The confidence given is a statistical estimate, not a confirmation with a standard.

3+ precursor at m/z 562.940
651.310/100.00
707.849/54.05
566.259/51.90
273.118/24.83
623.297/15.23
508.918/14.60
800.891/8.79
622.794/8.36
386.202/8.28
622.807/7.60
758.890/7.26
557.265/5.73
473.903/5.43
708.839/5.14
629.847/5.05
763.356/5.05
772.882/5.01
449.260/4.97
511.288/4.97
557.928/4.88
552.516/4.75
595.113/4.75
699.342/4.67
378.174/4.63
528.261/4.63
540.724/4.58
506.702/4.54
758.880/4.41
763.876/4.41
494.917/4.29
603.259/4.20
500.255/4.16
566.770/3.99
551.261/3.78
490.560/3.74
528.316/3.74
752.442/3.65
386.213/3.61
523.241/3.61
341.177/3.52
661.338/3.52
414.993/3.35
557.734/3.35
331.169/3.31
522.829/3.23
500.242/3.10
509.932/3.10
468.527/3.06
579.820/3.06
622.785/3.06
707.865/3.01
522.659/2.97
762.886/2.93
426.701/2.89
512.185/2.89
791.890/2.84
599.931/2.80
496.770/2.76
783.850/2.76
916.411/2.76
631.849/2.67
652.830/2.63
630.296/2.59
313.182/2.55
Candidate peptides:
1. SGQLGLPDEENRRES | 0.90
Molecular formula: C67H111N23O28 | Cleavages seen: 5 of 14 | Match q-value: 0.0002
Annotation: y5 at 661.338, y5^2 at 331.169, y9^2 at 566.259, y10^2 at 622.794, y11^2 at 651.310, y12^2 at 707.849, b3 at 273.118, b4 at 386.202, y9-NH3^2 at 557.734, y12-NH3^2 at 699.342, y13-NH3^2 at 763.356, precursor-NH3^3 at 557.265

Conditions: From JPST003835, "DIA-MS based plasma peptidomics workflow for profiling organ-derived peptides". This one is from Mus musculus. Sample conditions: material: cerebellum; extract: endogenous peptide extract. A protease was not used on the sample before the peptides were measured. The instrument in this experiment was timsTOF HT.